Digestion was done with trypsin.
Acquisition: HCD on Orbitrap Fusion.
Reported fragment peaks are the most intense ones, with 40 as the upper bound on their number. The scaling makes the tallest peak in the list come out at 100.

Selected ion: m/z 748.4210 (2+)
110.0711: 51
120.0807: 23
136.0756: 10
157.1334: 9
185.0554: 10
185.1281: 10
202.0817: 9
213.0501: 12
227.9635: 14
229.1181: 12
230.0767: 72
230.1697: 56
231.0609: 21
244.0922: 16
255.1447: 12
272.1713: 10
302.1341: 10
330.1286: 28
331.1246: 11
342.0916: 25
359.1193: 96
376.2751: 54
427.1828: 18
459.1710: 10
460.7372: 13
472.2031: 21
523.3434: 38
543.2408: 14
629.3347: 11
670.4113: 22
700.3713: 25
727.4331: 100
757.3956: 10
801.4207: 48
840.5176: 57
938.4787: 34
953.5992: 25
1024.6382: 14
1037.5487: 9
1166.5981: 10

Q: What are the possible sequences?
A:
1. DNEIAIIGFFK(+229.16) | near certain, 99%

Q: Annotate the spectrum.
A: 727.4331 y(4), 359.1193 b(3), 230.0767 b(2), 840.5176 y(5), 230.1697 tag ion, 376.2751 y(1), 523.3434 y(2), 953.5992 y(6), 342.0916 b(3)-NH3, 120.0807 immonium F, 670.4113 y(3), 472.2031 b(4), 244.0922 int(NE), 543.2408 b(5), 1024.6382 y(7), 213.0501 b(2)-NH3, 331.1246 a(3), 185.1281 int(IA), 202.0817 a(2), 157.1334 int(IA-CO)

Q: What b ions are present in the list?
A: b2, b3, b4 and b5.